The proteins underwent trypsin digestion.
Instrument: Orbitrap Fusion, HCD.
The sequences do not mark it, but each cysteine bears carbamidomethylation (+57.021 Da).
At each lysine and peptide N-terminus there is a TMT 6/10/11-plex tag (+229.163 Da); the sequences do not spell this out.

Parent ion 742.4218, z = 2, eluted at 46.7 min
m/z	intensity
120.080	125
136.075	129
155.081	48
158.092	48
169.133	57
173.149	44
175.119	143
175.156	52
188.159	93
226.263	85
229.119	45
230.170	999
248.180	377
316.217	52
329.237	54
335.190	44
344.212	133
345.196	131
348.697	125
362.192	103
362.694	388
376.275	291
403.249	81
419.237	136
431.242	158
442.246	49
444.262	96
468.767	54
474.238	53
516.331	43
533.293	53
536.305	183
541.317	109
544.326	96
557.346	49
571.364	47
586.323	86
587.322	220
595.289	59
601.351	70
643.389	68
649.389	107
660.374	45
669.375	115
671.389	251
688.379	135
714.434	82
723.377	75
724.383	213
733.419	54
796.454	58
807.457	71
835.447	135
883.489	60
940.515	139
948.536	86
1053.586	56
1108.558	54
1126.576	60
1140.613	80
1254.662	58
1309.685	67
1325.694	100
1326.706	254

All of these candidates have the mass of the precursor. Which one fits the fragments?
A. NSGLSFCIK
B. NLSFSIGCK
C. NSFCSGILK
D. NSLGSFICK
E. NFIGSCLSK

Select D (NSLGSFICK). Count the b and y ions that match: 13 for A, 8 for B, 6 for C, 17 for D and 4 for E.

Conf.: 99%
Ions assigned:
ion	m/z
y1 +K	376.28
y2 +C	536.31
y3 +I	649.39
y4 +F	796.45
y5 +S	883.49
y5^2	442.25
y6 +G	940.52
y7 +L	1053.59
y8 +S	1140.61
b1 +N	344.21
b2 +S	431.24
b3 +L	544.33
b4 +G	601.35
b5 +S	688.38
b6 +F	835.45
b7 +I	948.54
b8 +C	1108.56
a1	316.22
a2	403.25
a3	516.33
a6	807.46
precursor-H2O^2	733.42
imm. F	120.08
whole tag	230.17